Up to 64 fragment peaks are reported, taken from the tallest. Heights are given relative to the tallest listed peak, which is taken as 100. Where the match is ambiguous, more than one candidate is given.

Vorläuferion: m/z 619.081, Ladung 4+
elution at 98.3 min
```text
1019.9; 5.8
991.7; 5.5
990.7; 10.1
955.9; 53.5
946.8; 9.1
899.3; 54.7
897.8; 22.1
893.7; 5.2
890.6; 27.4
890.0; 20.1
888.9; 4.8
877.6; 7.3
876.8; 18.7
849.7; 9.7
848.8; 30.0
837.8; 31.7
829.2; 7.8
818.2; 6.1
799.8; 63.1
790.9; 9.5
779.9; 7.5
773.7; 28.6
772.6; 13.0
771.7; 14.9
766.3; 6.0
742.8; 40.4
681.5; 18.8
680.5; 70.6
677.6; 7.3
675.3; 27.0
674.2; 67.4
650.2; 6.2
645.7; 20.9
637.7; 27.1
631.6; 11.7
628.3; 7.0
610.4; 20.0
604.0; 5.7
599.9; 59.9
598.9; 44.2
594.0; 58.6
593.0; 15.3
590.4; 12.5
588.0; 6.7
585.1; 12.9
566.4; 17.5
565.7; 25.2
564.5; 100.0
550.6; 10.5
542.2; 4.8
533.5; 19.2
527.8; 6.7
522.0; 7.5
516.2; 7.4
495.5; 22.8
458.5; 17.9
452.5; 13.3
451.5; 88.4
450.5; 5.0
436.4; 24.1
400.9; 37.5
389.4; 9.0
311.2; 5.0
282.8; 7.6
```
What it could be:
1) [TMTpro]-MPFPVNHGASSEDTLLK[TMTpro] with a sodium ion in place of a proton (+21.982 Da) (unlocalised) (90%)
Protein match: Ubiquitin carboxyl-terminal hydrolase isozyme L1 (UCHL1, P09936) | Taxon: Homo sapiens
Marked peaks: 282.8 -> y2^2, 436.4 -> b1, 451.5 -> y1, 452.5 -> y1 iso1, 458.5 -> y5^2, 495.5 -> y11^3, 533.5 -> b2, 564.5 -> y2, 565.7 -> y2 iso1, 566.4 -> y7^2 or y13^3, 593.0 -> b8^2, 598.9 -> y14^3, 645.7 -> y9^2, 674.2 -> y10^2, 677.6 -> y3, 680.5 -> b3, 681.5 -> b3 iso1, 742.8 -> y11^2, 779.9 -> b12^2, 799.8 -> y12^2, 848.8 -> b13^2, 876.8 -> b5, 877.6 -> b5 iso1, 890.0 -> b14-H2O^2, 897.8 -> y14^2, 899.3 -> b14^2, 955.9 -> b15^2, 990.7 -> b6, 991.7 -> b6 iso1, 1019.9 -> y16^2

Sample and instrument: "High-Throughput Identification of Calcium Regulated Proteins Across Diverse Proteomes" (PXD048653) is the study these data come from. Species of origin: Homo sapiens. Proteome integral solubility alteration (PISA) thermal stability assays were used to find proteins whose thermostability changes with calcium, across human cell lysate, yeast lysate and mouse mitochondria. In these runs, HEK293T lysates treated with EGTA, calcium, magnesium or calcium plus magnesium were heated over a 42-62 °C gradient, and the soluble fractions were TMTpro-multiplexed and fractionated. Sample details: strain: HEK293T; material: cell lysate, soluble fraction after heating; treatment: thermal gradient 42-62 °C (PISA). Digestion: trypsin. The spectra come from Orbitrap Eclipse, and fragmentation was by CID. Low-resolution MS/MS; allow 0.5 m/z on fragment masses.